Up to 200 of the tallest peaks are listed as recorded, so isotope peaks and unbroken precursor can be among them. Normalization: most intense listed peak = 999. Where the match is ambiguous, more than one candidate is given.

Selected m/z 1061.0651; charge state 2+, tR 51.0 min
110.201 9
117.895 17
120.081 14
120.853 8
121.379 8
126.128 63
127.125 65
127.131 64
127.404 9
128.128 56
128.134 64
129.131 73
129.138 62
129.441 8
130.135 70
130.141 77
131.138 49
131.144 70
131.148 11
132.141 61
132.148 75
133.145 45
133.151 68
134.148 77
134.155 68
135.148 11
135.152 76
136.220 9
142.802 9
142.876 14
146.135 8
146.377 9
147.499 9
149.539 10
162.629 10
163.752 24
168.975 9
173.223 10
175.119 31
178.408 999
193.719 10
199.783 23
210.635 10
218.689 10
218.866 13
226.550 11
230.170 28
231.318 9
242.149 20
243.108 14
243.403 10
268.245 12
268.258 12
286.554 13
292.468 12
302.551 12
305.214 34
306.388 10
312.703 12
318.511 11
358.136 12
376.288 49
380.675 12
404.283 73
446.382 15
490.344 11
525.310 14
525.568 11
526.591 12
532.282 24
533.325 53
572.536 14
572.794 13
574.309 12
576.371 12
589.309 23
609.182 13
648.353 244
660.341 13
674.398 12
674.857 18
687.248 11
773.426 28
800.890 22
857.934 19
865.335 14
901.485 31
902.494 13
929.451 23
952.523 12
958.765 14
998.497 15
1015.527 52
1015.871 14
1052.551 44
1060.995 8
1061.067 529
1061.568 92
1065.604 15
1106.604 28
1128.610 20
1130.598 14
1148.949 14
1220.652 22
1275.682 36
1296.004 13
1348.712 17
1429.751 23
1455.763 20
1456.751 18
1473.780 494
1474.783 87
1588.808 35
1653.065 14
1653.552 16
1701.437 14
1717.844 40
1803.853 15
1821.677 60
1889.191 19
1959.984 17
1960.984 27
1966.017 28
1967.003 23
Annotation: 120.081 [imm. F] | 126.128 [tag reporter] | 127.125 [tag reporter] | 127.131 [tag reporter] | 128.128 [tag reporter] | 128.134 [tag reporter] | 129.131 [tag reporter] | 129.138 [tag reporter] | 130.135 [tag reporter] | 130.141 [tag reporter] | 131.138 [tag reporter] | 131.144 [tag reporter] | 131.148 [tag reporter] | 132.141 [tag reporter] | 132.148 [tag reporter] | 133.145 [tag reporter] | 133.151 [tag reporter] | 134.148 [tag reporter] | 134.155 [tag reporter] | 135.148 [tag reporter] | 135.152 [tag reporter] | 175.119 [y1] | 242.149 [internal QL] | 243.108 [internal NQ] | 305.214 [intact tag] | 376.288 [a1] | 404.283 [b1] | 532.282 [y5] | 533.325 [b2] | 648.353 [b3] | 660.341 [y6] | 773.426 [y7] | 901.485 [y8] | 902.494 [y8 iso1] | 998.497 [y9-NH3] | 1015.527 [y9] | 1052.551 [p-NH3(2+)] | 1061.067 [p(2+)] | 1061.568 [p(2+) iso1] | 1106.604 [b7] | 1128.610 [y10] | 1220.652 [b8] | 1275.682 [y11] | 1348.712 [b9] | 1455.763 [y13-H2O] | 1473.780 [y13] | 1474.783 [y13 iso1] | 1588.808 [y14] | 1717.844 [y15]
Best candidate: [+304.2071]-VEDPTFLNQLQSGVNR
Confidence: 0.99
PTMs: a TMTpro tag on the N-terminus
Mass error: -1.4 ppm
Matched intensity: 62%
From protein: Cytoplasmic dynein 1 heavy chain 1 (DYNC1H1, Q14204)
Protein positions: 236-251
Precursor neutral mass: 2120.116 Da

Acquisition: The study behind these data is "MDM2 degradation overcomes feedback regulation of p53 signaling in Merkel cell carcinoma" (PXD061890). The sample derives from Homo sapiens. Cleaved with trypsin. Acquired on Orbitrap Fusion Lumos with HCD.